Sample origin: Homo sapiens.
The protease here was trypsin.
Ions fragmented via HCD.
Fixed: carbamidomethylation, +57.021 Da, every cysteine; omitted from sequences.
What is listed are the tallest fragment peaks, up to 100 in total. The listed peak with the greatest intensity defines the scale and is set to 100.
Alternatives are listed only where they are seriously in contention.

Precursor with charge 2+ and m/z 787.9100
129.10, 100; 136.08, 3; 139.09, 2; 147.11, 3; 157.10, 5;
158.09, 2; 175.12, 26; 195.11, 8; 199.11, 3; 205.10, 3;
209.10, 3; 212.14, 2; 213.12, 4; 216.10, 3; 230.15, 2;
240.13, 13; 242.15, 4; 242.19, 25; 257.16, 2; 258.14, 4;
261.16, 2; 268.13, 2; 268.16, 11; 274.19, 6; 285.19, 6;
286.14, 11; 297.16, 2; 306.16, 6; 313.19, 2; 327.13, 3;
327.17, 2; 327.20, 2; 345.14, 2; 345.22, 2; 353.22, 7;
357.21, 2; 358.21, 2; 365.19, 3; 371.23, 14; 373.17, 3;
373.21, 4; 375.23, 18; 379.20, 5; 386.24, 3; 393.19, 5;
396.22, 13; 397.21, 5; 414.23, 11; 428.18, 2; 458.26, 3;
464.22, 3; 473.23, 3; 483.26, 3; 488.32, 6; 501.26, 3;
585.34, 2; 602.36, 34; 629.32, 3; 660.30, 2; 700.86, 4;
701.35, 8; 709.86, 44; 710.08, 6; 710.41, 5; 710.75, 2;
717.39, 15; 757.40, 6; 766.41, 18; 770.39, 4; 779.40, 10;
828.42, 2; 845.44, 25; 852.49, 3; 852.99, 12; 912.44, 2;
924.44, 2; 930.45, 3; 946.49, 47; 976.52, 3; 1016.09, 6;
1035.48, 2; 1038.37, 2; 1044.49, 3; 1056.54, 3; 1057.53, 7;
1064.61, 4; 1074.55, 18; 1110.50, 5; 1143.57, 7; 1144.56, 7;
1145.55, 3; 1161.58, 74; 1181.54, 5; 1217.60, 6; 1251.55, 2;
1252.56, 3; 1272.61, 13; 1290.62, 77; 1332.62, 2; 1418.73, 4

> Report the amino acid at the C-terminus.
Residue: arginine (R).

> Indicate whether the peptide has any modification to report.
Yes. Modification list: carbamylation on the N-terminus.

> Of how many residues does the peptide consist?
The peptide is 13 residues long.

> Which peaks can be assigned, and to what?
175.12 = y1 +R | 274.19 = y2 +V | 375.23 = y3 +T | 488.32 = y4 +I | 602.36 = y5 +N | 717.39 = y6 +D | 845.44 = y7 +Q | 946.49 = y8 +T | 1074.55 = y9 +Q | 1161.58 = y10 +S | 1290.62 = y11 +E | 709.86 = y12 2+ +K | 157.10 = b1 +[Carbamyl]-L | 285.19 = b2 +K | 414.23 = b3 +E | 501.26 = b4 +S | 629.32 = b5 +Q | 700.86 = b12 2+ | 158.09 = y1-NH3 | 257.16 = y2-NH3 | 358.21 = y3-NH3 | 585.34 = y5-NH3 | 828.42 = y7-NH3 | 1056.54 = y9-H2O | 1057.53 = y9-NH3 | 1143.57 = y10-H2O | 1144.56 = y10-NH3 | 1272.61 = y11-H2O | 701.35 = y12-NH3 2+ | 268.16 = b2-NH3 | 396.22 = b3-H2O | 397.21 = b3-NH3 | 483.26 = b4-H2O | 129.10 = a1 | 386.24 = a3 | 779.40 = prec-NH3 2+ | 216.10 = internal-SQ | 230.15 = internal-KE-CO | 240.13 = internal-KE-H2O | 258.14 = internal-KE | 327.13 = internal-ESQ-H2O | 345.14 = internal-ESQ | 473.23 = internal-KESQ

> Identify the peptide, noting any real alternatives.
[Carbamyl]-LKESQTQDNITVR (very high)

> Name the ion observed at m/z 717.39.
m/z 717.39 corresponds to y6, i.e. the last 6 residues (DNITVR), charge 1+.